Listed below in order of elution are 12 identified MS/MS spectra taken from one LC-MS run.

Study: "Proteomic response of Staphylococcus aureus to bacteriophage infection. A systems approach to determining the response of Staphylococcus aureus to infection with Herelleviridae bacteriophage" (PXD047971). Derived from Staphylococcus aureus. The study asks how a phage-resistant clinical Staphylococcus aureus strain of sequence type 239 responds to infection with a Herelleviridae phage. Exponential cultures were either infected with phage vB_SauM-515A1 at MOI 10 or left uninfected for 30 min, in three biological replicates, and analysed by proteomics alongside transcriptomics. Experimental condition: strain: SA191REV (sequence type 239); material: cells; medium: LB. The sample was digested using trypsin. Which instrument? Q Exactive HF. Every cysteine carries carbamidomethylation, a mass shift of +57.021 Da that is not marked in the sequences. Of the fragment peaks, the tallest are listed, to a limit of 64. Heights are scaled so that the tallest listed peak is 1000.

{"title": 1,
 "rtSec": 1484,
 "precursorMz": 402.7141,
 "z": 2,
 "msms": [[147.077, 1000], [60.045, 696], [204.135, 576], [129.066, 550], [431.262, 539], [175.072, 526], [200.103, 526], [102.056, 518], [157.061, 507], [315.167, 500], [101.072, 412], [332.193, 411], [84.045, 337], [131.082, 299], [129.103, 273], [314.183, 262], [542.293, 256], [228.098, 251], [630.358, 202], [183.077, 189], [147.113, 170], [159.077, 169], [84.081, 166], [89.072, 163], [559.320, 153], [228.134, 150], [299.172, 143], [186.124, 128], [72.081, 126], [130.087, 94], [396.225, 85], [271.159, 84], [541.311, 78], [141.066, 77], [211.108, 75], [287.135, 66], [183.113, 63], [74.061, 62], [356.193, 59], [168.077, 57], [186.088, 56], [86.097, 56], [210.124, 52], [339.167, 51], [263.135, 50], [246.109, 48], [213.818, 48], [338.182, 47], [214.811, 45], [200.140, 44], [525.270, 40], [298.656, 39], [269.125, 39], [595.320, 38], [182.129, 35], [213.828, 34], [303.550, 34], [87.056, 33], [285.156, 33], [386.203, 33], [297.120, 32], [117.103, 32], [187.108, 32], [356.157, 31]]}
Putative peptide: SSAQVQGK
Est. probability: 99%
Chemical formula: C32H57N11O13; Theoretical neutral mass: 803.4137 Da; Backbone bonds with an ion: 6 of 7; Precursor neutral mass: 803.414 Da
Explained peaks: y1 +K (147.113), y2 +G (204.135), y3 +Q (332.193), y4 +V (431.262), y5 +Q (559.320), y6 +A (630.358), b2 +SS (175.072), b3 +A (246.109), y1-H2O (129.103), y1-NH3 (130.087), y2-H2O (186.124), y2-NH3 (187.108), y3-H2O (314.183), y3-NH3 (315.167), y5-NH3 (542.293), b2-H2O (157.061), b3-H2O (228.098), b4-H2O (356.157), a1 (60.045), a2 (147.077), internal-SA-CO (131.082), internal-SA-H2O (141.066), internal-SA (159.077), internal-QG (186.088), internal-AQ (200.103), internal-QV-CO (200.140), internal-QV (228.134), internal-SAQ-H2O (269.125), internal-VQG (285.156), internal-SAQ (287.135), internal-AQV (299.172), internal-QVQ (356.193), internal-SAQV (386.203), V immonium (72.081), Q-NH3 immonium (84.045), K-NH3 immonium (84.081), Q immonium (101.072)

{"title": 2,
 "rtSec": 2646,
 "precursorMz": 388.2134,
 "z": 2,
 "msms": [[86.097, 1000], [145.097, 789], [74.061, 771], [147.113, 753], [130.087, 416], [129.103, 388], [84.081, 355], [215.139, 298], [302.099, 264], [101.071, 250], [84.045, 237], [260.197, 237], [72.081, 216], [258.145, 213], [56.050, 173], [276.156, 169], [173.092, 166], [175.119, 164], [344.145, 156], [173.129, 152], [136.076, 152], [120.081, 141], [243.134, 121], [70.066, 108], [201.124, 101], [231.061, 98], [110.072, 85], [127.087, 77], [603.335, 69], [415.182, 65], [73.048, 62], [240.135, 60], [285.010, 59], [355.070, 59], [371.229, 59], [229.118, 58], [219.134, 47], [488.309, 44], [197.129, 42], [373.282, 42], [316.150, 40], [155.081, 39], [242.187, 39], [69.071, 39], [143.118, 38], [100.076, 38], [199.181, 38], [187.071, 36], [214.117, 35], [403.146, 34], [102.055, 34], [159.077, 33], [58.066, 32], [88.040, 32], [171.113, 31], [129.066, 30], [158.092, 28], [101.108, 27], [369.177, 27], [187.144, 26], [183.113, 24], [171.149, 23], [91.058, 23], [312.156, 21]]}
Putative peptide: TADDIIK
Est. probability: 99%
Chemical formula: C33H58N8O13; Theoretical neutral mass: 774.4123 Da; Backbone bonds with an ion: 5 of 6; Precursor neutral mass: 774.412 Da
Explained peaks: y1 +K (147.113), y2 +I (260.197), y3 +I (373.282), y4 +D (488.309), y5 +D (603.335), b2 +TA (173.092), b4 +DD (403.146), y1-H2O (129.103), y1-NH3 (130.087), y2-H2O (242.187), b2-H2O (155.081), a1 (74.061), a2 (145.097), internal-AD-CO (159.077), internal-AD (187.071), internal-DI-CO (201.124), internal-DI (229.118), internal-DD (231.061), internal-ADD (302.099), internal-DDI (344.145), internal-ADDI (415.182), K-NH3 immonium (84.081), L/I immonium (86.097), D immonium (88.040), K immonium (101.108)

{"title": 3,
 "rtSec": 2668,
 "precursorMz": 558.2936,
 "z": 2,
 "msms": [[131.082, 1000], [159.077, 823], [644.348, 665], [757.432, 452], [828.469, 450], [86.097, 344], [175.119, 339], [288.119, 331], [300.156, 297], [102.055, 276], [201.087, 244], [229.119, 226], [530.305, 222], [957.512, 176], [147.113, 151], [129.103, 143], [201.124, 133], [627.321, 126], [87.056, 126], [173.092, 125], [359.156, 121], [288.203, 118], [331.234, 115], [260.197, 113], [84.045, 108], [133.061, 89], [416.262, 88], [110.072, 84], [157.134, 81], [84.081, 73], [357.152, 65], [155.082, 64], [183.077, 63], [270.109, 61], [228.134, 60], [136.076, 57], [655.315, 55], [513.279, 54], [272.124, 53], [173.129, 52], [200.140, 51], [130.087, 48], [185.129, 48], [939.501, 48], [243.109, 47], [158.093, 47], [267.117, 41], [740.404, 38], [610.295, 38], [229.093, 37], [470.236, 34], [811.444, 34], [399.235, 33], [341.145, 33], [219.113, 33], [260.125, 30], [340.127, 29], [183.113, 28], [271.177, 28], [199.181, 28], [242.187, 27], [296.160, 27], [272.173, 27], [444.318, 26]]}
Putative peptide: SAEALNNQIR
Est. probability: 99%
Chemical formula: C45H78N16O17; Theoretical neutral mass: 1114.5731 Da; Backbone bonds with an ion: 8 of 9; Precursor neutral mass: 1114.573 Da
Explained peaks: y1 +R (175.119), y2 +I (288.203), y3 +Q (416.262), y4 +N (530.305), y5 +N (644.348), y6 +L (757.432), y7 +A (828.469), y8 +E (957.512), b2 +SA (159.077), b3 +E (288.119), b4 +A (359.156), y1-NH3 (158.093), y2-NH3 (271.177), y3-NH3 (399.235), y4-NH3 (513.279), y5-NH3 (627.321), y6-NH3 (740.404), y7-NH3 (811.444), y8-H2O (939.501), b3-H2O (270.109), b4-H2O (341.145), a2 (131.082), a3 (260.125), internal-AL-CO (157.134), internal-AE-CO (173.092), internal-AE-H2O (183.077), internal-AL (185.129), internal-LN-CO (200.140), internal-AE (201.087), internal-LN (228.134), internal-NN (229.093), internal-NQ (243.109), internal-AEA (272.124), internal-NNQ (357.152), internal-LNNQ (470.236), E-H2O immonium (84.045), L/I immonium (86.097), N immonium (87.056), E immonium (102.055)

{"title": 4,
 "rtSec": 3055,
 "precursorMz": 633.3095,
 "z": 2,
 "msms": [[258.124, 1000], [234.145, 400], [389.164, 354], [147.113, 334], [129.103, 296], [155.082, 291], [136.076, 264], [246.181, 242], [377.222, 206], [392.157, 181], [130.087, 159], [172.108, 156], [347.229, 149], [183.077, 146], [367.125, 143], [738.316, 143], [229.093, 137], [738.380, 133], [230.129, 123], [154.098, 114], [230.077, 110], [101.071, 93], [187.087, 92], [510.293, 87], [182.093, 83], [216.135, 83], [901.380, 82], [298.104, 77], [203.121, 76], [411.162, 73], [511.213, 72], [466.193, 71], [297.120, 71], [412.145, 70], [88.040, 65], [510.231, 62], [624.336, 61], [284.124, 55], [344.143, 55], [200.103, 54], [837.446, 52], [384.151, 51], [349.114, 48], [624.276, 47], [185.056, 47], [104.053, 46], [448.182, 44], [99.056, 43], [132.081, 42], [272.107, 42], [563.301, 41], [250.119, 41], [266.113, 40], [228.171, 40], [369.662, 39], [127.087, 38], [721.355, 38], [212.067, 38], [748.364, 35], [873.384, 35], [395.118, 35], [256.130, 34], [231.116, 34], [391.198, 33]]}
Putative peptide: QADNVNNYLSK
Est. probability: 99%
Chemical formula: C53H84N16O20; Theoretical neutral mass: 1264.6048 Da; Backbone bonds with an ion: 8 of 10; Precursor neutral mass: 1264.604 Da
Explained peaks: y1 +K (147.113), y2 +S (234.145), y3 +L (347.229), y4 +Y (510.293), y5 +N (624.336), y6 +N (738.380), y7 +V (837.446), b2 +QA (200.103), y1-H2O (129.103), y1-NH3 (130.087), y2-H2O (216.135), y6-NH3 (721.355), b2-H2O (182.093), b2-NH3 (183.077), b3-H2O (297.120), b3-NH3 (298.104), b4-H2O (411.162), b4-NH3 (412.145), b5-H2O (510.231), b5-NH3 (511.213), b6-H2O (624.276), b7-H2O (738.316), b8-H2O (901.380), a1 (101.071), a2 (172.108), internal-NN (229.093), internal-DN (230.077), internal-NYL (391.198), internal-NNY (392.157), D immonium (88.040), Y immonium (136.076)

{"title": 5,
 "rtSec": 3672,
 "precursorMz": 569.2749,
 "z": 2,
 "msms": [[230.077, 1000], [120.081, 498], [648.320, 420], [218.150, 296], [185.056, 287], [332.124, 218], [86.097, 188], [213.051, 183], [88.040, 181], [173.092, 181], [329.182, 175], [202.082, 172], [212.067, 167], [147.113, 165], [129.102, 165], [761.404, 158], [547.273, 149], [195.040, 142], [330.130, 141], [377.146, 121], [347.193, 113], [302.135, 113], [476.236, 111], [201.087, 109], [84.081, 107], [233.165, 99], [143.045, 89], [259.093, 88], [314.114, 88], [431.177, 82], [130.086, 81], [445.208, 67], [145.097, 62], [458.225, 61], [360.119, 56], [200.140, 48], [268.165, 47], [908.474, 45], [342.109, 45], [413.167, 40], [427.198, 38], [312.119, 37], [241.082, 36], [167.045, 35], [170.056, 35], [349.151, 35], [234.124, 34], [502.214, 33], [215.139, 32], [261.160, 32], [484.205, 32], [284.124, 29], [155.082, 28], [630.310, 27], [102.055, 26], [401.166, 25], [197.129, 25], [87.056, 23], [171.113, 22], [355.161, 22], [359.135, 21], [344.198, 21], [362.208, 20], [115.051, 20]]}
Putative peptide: DNFLTAEEAK
Est. probability: 99%
Chemical formula: C49H76N12O19; Theoretical neutral mass: 1136.5350 Da; Backbone bonds with an ion: 8 of 9; Precursor neutral mass: 1136.535 Da
Explained peaks: y1 +K (147.113), y2 +A (218.150), y3 +E (347.193), y4 +E (476.236), y5 +A (547.273), y6 +T (648.320), y7 +L (761.404), y8 +F (908.474), b2 +DN (230.077), b3 +F (377.146), y1-H2O (129.102), y1-NH3 (130.086), y2-H2O (200.140), y3-H2O (329.182), y4-H2O (458.225), y6-H2O (630.310), b2-H2O (212.067), b2-NH3 (213.051), b3-H2O (359.135), b3-NH3 (360.119), a1 (88.040), a2 (202.082), a3 (349.151), internal-TA-CO (145.097), internal-TA-H2O (155.082), internal-TA (173.092), internal-LT-H2O (197.129), internal-AE (201.087), internal-LT (215.139), internal-FL-CO (233.165), internal-EE-H2O (241.082), internal-EE (259.093), internal-FL (261.160), internal-TAE-H2O (284.124), internal-TAE (302.135), internal-AEE-H2O (312.119), internal-AEE (330.130), internal-FLT-H2O (344.198), internal-FLT (362.208), internal-AEEA (401.166), internal-TAEE (431.177), K-NH3 immonium (84.081), L/I immonium (86.097), N immonium (87.056), E immonium (102.055), F immonium (120.081)

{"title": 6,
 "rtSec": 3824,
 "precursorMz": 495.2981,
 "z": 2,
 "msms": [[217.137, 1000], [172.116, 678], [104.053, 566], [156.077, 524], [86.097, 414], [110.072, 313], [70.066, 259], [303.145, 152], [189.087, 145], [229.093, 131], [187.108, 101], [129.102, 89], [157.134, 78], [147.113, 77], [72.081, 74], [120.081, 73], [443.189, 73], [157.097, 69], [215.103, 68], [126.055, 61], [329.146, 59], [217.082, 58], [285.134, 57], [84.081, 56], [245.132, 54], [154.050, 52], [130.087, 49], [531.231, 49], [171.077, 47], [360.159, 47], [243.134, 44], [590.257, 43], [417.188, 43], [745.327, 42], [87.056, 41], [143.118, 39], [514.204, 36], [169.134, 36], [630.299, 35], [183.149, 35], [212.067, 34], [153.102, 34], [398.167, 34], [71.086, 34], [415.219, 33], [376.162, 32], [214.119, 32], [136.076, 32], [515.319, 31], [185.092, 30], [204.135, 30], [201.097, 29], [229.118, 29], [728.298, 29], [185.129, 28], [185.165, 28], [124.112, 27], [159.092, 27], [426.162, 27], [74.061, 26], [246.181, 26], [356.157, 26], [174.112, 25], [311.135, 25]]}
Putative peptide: ALETITLTK
Est. probability: 85%
Chemical formula: C44H80N10O15; Theoretical neutral mass: 988.5805 Da; Backbone bonds with an ion: 3 of 8; Precursor neutral mass: 988.582 Da
Explained peaks: y1 +K (147.113), b2 +AL (185.129), b4 +ET (415.219), y1-H2O (129.102), y1-NH3 (130.087), a2 (157.134), T immonium (74.061), K-NH3 immonium (84.081), L/I immonium (86.097)

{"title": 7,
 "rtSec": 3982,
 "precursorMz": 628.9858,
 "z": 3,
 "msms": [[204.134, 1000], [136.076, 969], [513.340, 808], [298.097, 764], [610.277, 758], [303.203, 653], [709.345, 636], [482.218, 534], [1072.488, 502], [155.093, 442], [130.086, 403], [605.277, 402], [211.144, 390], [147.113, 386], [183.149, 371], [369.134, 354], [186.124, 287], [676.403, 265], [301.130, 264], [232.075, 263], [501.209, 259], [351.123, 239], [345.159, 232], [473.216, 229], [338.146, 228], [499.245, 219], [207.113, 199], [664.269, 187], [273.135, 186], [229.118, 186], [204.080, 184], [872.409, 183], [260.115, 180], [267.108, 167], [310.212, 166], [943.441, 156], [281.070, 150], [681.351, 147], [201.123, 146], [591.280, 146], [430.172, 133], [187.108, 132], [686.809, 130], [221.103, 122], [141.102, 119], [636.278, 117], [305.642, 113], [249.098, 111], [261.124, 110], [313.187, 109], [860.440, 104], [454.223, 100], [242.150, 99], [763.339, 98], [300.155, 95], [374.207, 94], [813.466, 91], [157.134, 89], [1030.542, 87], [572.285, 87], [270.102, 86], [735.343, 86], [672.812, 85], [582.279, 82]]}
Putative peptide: HCALQVYAEHYPIVGK
Est. probability: 99%
Chemical formula: C86H129N23O23S; Theoretical neutral mass: 1883.9352 Da; Backbone bonds with an ion: 14 of 15; Precursor neutral mass: 1883.936 Da
Explained peaks: y1 +K (147.113), y2 +G (204.134), y3 +V (303.203), y5 +PI (513.340), y6 +Y (676.403), y7 +H (813.466), b2 +HC (298.097), b3 +A (369.134), b4 +L (482.218), b5 +Q (610.277), b5 2+ (305.642), b6 +V (709.345), b7 +Y (872.409), b8 +A (943.441), b9 +E (1072.488), b10 2+ +H (605.277), b11 2+ +Y (686.809), b12 2+ +P (735.343), y1-NH3 (130.086), y2-H2O (186.124), y2-NH3 (187.108), b3-H2O (351.123), a2 (270.102), a4 (454.223), a5 (582.279), a6 (681.351), internal-PI-CO (183.149), internal-CA-CO (204.080), internal-PI (211.144), internal-CA (232.075), internal-LQ (242.150), internal-EH-H2O (249.098), internal-YP (261.124), internal-EH (267.108), internal-HY-CO (273.135), internal-HY (301.130), internal-PIV (310.212), internal-ALQ (313.187), internal-AEH (338.146), internal-CAL (345.159), internal-YPI (374.207), internal-EHY (430.172), internal-CALQ (473.216), internal-YAEH (501.209), Y immonium (136.076)

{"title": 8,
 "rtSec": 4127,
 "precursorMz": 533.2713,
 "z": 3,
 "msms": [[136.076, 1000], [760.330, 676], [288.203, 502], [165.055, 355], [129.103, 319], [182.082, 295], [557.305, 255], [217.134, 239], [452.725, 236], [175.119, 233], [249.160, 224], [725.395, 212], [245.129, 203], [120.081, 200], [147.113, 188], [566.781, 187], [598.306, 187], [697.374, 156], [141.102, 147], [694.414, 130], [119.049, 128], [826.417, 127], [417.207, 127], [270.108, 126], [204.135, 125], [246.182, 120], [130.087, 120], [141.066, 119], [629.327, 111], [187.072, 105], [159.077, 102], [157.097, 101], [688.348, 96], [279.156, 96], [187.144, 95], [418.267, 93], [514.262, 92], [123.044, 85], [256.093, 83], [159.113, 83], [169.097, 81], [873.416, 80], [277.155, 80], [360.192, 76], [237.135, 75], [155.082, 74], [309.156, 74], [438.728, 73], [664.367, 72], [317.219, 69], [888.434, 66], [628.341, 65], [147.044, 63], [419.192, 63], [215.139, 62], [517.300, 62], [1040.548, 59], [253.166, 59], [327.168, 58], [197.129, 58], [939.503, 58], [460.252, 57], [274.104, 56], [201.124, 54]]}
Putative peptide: IRDEMDIPAPGDIR
Est. probability: 99%
Chemical formula: C67H112N20O23S; Theoretical neutral mass: 1596.7930 Da; Backbone bonds with an ion: 8 of 13; Precursor neutral mass: 1596.792 Da
Explained peaks: y1 +R (175.119), y2 +I (288.203), y4 +GD (460.252), y5 +P (557.305), y5 2+ (279.156), y6 +A (628.341), y7 +P (725.395), b4 (514.262), b6 +MD (760.330), b7 +I (873.416), b2-NH3 (253.166), internal-PGD (270.108)

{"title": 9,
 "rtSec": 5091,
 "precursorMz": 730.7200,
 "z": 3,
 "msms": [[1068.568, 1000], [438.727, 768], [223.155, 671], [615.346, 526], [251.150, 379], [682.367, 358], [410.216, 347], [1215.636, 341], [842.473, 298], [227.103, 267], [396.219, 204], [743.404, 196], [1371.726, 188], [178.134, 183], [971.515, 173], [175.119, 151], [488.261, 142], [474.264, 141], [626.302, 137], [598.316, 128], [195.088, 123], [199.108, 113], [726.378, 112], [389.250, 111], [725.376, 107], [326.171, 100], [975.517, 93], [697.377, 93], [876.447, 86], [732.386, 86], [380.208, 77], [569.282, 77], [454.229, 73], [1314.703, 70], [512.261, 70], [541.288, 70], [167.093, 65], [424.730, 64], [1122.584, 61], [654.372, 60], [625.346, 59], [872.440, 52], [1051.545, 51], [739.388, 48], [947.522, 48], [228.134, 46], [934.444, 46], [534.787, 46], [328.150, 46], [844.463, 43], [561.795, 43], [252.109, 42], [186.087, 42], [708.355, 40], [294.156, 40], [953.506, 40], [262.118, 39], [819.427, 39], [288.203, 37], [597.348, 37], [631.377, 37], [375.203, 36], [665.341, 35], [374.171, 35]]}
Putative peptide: HIFNLGHGVFPEVQPETLR
Est. probability: 99%
Chemical formula: C101H152N28O27; Theoretical neutral mass: 2189.1382 Da; Backbone bonds with an ion: 15 of 18; Precursor neutral mass: 2189.138 Da
Explained peaks: y1 +R (175.119), y2 +L (288.203), y3 +T (389.250), y5 +PE (615.346), y6 +Q (743.404), y7 +V (842.473), y8 +E (971.515), y9 +P (1068.568), y9 2+ (534.787), y10 +F (1215.636), y11 +V (1314.703), y12 +G (1371.726), b2 +HI (251.150), b4 +FN (512.261), b5 +L (625.346), b6 +G (682.367), b7 +H (819.427), b7 2+ (410.216), b8 +G (876.447), b8 2+ (438.727), b9 +V (975.517), b9 2+ (488.261), b10 +F (1122.584), b10 2+ (561.795), y5-NH3 (598.316), y6-NH3 (726.378), y8-H2O (953.506), y9-NH3 (1051.545), b3-H2O (380.208), b6-NH3 (665.341), a2 (223.155), a5 (597.348), a6 (654.372), a9 (947.522), internal-GH-CO (167.093), internal-GH (195.088), internal-PE-CO (199.108), internal-PE (227.103), internal-NL (228.134), internal-GHG (252.109), internal-FN (262.118), internal-HGV (294.156), internal-PEV (326.171), internal-PET (328.150), internal-FPE (374.171), internal-IFN (375.203), internal-PEVQ (454.229)

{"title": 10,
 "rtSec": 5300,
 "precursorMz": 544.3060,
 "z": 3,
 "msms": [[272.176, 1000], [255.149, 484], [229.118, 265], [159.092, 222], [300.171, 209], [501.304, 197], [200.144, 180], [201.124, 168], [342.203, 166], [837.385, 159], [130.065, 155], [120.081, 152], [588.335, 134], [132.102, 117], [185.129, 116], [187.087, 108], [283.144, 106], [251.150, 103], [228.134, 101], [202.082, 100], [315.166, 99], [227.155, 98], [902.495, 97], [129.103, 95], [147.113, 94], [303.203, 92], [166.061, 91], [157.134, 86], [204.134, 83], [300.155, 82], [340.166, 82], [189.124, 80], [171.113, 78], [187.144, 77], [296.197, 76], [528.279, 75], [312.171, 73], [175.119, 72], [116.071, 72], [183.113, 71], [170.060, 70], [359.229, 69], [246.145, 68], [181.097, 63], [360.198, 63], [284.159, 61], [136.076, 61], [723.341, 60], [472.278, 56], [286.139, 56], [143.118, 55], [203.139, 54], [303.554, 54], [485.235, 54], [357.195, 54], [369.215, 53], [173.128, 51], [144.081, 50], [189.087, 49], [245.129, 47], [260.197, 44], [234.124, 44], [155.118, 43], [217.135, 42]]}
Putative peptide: STLSNIIGGSLSPTVGK
Est. probability: 90%
Chemical formula: C70H123N19O25; Theoretical neutral mass: 1629.8938 Da; Backbone bonds with an ion: 7 of 16; Precursor neutral mass: 1629.896 Da
Explained peaks: y1 +K (147.113), y2 +G (204.134), y3 +V (303.203), y5 +PT (501.304), y6 +S (588.335), y10 (902.495), b2 +ST (189.087), y1-H2O (129.103), b3-H2O (284.159), b5-H2O (485.235)

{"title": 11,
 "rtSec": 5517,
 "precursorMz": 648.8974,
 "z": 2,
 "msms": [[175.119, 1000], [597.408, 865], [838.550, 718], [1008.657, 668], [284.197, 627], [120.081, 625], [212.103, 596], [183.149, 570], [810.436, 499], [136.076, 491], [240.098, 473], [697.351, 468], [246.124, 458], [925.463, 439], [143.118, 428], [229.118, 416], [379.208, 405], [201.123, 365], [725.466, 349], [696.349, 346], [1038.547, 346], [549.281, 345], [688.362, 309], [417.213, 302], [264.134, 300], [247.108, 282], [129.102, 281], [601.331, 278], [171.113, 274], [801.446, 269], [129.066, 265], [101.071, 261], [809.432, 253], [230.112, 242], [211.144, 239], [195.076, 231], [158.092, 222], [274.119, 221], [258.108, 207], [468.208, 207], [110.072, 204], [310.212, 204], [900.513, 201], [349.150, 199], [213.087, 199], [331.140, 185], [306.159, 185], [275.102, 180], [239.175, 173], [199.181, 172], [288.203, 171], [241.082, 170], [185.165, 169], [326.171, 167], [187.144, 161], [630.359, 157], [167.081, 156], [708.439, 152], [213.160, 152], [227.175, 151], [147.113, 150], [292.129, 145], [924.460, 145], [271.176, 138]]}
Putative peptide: GLLIVLSGPSGVGK
Est. probability: 90%
Chemical formula: C59H105N15O17; Theoretical neutral mass: 1295.7813 Da; Backbone bonds with an ion: 7 of 13; Precursor neutral mass: 1295.780 Da
Explained peaks: y1 +K (147.113), y7 (601.331), y8 +S (688.362), y9 +L (801.446), y10 +V (900.513), b2 +GL (171.113), b3 +L (284.197), y1-H2O (129.102), a2 (143.118)

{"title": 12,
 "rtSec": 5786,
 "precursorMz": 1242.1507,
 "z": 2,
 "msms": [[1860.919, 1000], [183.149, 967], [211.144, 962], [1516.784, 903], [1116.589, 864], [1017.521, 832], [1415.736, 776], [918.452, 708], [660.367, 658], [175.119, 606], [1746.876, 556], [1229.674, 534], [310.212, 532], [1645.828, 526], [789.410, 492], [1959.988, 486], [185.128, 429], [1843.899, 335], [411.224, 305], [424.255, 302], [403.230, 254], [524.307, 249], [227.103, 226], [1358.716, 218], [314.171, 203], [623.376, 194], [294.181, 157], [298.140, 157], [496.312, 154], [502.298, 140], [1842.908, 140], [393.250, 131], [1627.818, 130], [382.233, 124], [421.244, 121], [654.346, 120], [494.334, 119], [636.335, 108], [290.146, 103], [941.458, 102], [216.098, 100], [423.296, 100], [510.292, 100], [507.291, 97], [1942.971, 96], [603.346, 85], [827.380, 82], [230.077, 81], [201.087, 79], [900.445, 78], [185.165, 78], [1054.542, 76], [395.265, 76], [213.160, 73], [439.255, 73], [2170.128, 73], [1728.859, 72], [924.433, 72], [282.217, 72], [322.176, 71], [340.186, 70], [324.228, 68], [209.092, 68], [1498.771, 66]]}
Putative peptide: LAEPIVNTETGEIVVEEGTVLDR
Est. probability: 99%
Chemical formula: C107H179N27O40; Theoretical neutral mass: 2482.2803 Da; Backbone bonds with an ion: 21 of 22; Precursor neutral mass: 2482.287 Da
Explained peaks: y1 +R (175.119), y2 +D (290.146), y3 +L (403.230), y4 +V (502.298), y5 +T (603.346), y6 +G (660.367), y7 +E (789.410), y8 +E (918.452), y9 +V (1017.521), y10 +V (1116.589), y11 +I (1229.674), y12 +E (1358.716), y13 +G (1415.736), y14 +T (1516.784), y15 +E (1645.828), y16 +T (1746.876), y17 +N (1860.919), y18 +V (1959.988), y20 +PI (2170.128), b2 +LA (185.128), b3 +E (314.171), b4 +P (411.224), b5 +I (524.307), b6 +V (623.376), y8-H2O (900.445), y14-H2O (1498.771), y15-H2O (1627.818), y16-H2O (1728.859), y17-H2O (1842.908), y17-NH3 (1843.899), y18-NH3 (1942.971), a5 (496.312), internal-PI-CO (183.149), internal-IV-CO (185.165), internal-AE (201.087), internal-EP-H2O (209.092), internal-PI (211.144), internal-IV (213.160), internal-NT (216.098), internal-EP (227.103), internal-AEP (298.140), internal-PIV (310.212), internal-EPI-H2O (322.176), internal-EPI (340.186), internal-PIVN (424.255), internal-EPIV (439.255), internal-PIVNTE (654.346)